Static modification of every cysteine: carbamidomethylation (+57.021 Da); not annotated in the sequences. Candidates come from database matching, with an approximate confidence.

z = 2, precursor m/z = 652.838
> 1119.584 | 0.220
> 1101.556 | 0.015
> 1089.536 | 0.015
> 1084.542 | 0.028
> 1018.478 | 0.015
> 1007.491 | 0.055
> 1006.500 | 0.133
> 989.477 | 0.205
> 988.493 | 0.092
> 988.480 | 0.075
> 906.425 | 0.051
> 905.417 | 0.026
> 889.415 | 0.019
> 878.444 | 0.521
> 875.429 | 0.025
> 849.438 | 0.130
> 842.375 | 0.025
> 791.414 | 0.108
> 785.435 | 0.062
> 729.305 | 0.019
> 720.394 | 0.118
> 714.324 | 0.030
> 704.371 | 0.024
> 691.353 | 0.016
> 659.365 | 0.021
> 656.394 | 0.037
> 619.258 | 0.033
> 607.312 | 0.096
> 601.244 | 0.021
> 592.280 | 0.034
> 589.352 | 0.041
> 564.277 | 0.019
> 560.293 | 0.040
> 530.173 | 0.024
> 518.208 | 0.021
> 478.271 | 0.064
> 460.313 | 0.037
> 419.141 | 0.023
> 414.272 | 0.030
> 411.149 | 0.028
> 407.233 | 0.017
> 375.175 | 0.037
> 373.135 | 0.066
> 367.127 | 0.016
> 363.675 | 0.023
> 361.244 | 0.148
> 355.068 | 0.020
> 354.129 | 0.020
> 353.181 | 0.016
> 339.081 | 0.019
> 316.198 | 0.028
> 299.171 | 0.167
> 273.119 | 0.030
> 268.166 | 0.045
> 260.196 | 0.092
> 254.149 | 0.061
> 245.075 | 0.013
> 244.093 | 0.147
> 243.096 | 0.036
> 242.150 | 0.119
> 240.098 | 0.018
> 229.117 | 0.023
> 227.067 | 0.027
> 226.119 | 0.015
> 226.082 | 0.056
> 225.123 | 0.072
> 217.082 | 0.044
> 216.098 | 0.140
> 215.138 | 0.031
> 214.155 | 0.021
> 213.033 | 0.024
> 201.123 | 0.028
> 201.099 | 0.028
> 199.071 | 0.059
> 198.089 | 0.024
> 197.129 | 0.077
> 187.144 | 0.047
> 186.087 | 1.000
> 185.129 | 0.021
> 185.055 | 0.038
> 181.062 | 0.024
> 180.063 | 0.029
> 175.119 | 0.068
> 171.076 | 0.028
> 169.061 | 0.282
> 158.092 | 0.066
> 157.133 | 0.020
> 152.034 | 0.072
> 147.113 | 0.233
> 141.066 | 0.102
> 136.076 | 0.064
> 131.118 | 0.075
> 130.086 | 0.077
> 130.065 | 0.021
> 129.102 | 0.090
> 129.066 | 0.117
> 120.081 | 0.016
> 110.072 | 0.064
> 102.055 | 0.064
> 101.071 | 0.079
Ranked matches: {"GQLQSSDEVTIK": "secure"}
Modifications: none
Chemical formula: C54H93N15O22
Calculated monoisotopic mass: 1303.6620 Da
Bonds covered: 10 of 11
Source protein: Protein TFG (tfg, Q6P0G5)
Order not shown by the fragments: G1-Q2
Peak assignments: 101.07 is Imm-Q, 102.06 is Imm-E, 129.10 is y1-18, 130.09 is y1-17, 147.11 is y1, 158.09 is a2, 169.06 is b2-17, 186.09 is b2, 187.14 is TI-28 internal, 197.13 is TI-18 internal, 198.09 is QS-18 internal, 201.12 is VT internal, 214.16 is QL-28 internal, 215.14 is TI internal, 216.10 is QS internal, 217.08 is DE-28 internal, 227.07 is DE-18 internal, 229.12 is EV internal, 242.15 is QL internal, 245.08 is DE internal, 260.20 is y2, 299.17 is b3, 361.24 is y3, 419.14 is SSDE internal, 460.31 is y4, 560.29 is y10(2+), 589.35 is y5, 704.37 is y6, 791.41 is y7, 878.44 is y8, 988.49 is y9-18, 989.48 is y9-17, 1006.50 is y9, 1119.58 is y10

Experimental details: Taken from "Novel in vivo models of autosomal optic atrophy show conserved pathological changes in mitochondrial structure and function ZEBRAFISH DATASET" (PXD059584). Organism(s): Danio rerio. Experimental condition: material: larval heads. Digestion of the proteins employed trypsin. Instrument: Q Exactive. Fragment peaks have been charge-reduced to 1+ wherever their charge could be determined.